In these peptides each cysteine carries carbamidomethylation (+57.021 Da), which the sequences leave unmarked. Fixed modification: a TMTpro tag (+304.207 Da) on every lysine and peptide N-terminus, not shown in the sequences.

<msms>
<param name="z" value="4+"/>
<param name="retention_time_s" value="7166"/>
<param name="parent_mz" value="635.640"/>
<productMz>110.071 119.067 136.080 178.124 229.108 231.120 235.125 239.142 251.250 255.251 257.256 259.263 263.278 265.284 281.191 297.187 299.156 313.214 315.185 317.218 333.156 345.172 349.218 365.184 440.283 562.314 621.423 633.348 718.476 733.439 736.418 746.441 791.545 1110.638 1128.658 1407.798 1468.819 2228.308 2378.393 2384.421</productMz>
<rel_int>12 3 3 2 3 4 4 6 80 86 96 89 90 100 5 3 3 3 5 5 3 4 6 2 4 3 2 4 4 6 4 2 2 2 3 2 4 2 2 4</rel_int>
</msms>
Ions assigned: y4 791.55, b2 +QE 562.31, b3 +A 633.35, b4 +L 746.44, b7 +KND 1407.80
Sequences that fit:
1. QEALKNDLVEALKR, 90%
Modifications: only the fixed ones; Source protein: F-actin-capping protein subunit beta (I79_014432, G3HU28); Position in protein: 241-254; Species: Cricetulus griseus; Measured neutral mass: 2538.531 Da; Order not shown by the fragments: Q1-E2, K5-D7, L8-E10, A11-R14

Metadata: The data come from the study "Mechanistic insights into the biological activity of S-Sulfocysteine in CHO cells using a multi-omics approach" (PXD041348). Source organism: Cricetulus griseus. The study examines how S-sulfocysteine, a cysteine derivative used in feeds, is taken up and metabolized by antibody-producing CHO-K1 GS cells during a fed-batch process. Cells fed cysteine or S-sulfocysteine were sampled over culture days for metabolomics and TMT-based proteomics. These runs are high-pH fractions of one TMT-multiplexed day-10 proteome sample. Experimental condition: run type: fraction series; strain: CHO-K1 GS; material: cells; extract: tryptic peptides, high pH reversed-phase fraction; fraction: fraction 4. Digest: trypsin. MS instrument: timsTOF Pro.